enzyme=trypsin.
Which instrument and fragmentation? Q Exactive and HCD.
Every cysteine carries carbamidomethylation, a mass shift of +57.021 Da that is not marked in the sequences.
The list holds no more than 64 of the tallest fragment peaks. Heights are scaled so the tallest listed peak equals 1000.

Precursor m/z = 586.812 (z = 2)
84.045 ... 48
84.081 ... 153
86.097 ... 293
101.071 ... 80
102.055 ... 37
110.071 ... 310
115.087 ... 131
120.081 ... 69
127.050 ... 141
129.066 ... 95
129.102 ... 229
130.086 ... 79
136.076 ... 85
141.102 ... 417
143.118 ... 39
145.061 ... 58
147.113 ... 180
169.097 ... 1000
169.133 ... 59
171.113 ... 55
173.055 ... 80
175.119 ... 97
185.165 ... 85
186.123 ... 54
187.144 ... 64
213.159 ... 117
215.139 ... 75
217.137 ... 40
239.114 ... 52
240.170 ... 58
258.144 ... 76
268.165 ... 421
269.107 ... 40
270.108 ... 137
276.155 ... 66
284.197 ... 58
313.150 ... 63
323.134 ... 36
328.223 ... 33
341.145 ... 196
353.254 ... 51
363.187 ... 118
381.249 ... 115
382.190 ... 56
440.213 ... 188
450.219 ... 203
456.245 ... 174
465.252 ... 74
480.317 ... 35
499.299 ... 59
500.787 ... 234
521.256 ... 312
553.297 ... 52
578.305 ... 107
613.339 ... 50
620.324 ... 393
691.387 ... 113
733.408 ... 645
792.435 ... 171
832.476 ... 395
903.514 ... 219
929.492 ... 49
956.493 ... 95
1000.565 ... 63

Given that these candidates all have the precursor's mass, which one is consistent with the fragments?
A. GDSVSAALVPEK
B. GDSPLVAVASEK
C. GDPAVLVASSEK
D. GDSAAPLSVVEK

C.

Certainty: secure, 99%
Assignments: immonium E-H2O at 84.045, immonium K-NH3 at 84.081, immonium L/I at 86.097, immonium E at 102.055, y1-H2O at 129.102, y1-NH3 at 130.086, int. PA-CO at 141.102, int. AV-CO at 143.118, a2 at 145.061, y1 at 147.113, int. PA at 169.097, int. AV at 171.113, b2 at 173.055, int. VL-CO at 185.165, int. VL at 213.159, y2-H2O at 258.144, int. PAV at 268.165, b3 at 270.108, y2 at 276.155, int. AVL at 284.197, a4 at 313.150, b4-H2O at 323.134, b4 at 341.145, y3 at 363.187, int. PAVL at 381.249, b5 at 440.213, y4 at 450.219, int. PAVLV at 480.317, y10(2+) at 500.787, y5 at 521.256, b6 at 553.297, y6 at 620.324, y7 at 733.408, y8 at 832.476, y9 at 903.514, y10 at 1000.565